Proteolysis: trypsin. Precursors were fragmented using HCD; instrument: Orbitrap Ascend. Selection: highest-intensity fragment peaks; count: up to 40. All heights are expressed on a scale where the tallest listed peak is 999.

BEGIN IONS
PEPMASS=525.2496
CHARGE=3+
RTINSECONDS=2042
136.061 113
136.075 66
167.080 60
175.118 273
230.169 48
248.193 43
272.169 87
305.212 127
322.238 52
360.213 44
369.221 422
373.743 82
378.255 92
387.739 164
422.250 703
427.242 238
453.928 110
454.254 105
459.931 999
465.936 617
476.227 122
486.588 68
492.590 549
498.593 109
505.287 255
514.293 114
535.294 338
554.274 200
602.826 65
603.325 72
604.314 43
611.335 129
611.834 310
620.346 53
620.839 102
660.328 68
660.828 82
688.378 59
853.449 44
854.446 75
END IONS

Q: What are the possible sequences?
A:
1. (tmtpro)-LRAES(ph)PS(ph)PPR [99%]

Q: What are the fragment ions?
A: 175.118 [y1] | 272.169 [y2] | 369.221 [y3] | 387.739 [b4^2] | 535.294 [y5-H3PO4] | 422.250 [b5-H3PO4^2] | 554.274 [b7-H3PO4^2] | 492.590 [precursor-H3PO4^3] | 305.212 [whole tag]

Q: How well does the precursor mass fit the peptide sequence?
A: Computed m/z 525.2535, giving -7.5 ppm error.